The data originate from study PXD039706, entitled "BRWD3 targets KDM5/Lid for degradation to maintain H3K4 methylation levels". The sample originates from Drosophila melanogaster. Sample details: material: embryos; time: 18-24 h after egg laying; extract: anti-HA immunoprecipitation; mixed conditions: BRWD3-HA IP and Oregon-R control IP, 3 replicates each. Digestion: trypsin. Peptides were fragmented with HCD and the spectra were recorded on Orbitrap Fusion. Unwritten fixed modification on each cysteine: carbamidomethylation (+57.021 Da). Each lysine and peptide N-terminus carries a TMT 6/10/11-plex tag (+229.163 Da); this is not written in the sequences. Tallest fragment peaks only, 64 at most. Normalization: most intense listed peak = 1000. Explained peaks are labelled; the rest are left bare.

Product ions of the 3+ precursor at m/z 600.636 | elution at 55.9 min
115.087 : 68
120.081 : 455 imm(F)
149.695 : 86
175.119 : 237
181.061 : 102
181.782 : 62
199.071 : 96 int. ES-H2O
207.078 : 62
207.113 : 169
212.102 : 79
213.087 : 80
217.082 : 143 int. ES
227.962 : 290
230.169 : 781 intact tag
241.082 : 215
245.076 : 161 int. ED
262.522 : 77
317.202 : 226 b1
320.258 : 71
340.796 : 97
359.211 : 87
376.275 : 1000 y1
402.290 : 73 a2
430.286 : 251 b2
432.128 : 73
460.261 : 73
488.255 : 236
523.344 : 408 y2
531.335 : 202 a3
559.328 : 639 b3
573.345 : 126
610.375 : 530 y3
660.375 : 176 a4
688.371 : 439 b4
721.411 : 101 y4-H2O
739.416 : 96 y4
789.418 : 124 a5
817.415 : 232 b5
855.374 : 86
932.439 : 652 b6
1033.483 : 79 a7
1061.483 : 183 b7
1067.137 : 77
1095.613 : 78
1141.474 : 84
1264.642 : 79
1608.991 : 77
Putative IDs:
#1 SLEEEDEESFK: secure
PTMs: only the fixed ones | Calculated mass: 1798.8878 Da | Explained intensity: 72% | Cleavages seen: 10 of 10 | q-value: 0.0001 | Residues the ladder does not order: none